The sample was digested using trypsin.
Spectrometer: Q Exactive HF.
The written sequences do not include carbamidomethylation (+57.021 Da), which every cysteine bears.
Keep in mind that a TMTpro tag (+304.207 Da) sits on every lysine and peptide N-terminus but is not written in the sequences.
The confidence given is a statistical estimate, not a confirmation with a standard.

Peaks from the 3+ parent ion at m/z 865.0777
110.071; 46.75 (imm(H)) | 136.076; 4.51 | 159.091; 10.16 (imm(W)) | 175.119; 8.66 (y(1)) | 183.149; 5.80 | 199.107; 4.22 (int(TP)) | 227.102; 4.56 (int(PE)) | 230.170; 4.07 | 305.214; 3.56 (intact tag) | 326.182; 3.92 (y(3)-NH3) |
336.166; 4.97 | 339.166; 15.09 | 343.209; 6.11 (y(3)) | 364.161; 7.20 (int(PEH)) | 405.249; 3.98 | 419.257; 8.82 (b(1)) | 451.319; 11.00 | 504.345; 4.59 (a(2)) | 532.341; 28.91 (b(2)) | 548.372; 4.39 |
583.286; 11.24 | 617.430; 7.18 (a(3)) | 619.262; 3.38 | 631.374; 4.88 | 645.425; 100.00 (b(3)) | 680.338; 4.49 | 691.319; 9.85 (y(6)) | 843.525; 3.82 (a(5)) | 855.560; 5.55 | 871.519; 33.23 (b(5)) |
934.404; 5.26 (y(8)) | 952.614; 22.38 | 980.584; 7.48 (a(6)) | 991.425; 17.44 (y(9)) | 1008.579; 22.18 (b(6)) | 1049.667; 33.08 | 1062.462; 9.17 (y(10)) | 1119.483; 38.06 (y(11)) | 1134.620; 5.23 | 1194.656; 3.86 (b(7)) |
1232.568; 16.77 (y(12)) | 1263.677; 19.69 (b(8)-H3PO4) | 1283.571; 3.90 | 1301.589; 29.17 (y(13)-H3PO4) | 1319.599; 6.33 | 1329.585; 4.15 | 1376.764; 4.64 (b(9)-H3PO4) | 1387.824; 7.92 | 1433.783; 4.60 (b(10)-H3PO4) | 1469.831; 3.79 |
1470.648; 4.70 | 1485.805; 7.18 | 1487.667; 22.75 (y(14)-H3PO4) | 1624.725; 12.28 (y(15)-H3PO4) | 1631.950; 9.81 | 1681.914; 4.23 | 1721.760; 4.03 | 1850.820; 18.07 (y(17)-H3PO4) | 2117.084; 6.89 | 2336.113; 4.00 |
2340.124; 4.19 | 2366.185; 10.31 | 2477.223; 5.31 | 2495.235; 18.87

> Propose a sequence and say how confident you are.
NLIPEHWS[Phospho]LGAGNESCTPAR (very high, 99%)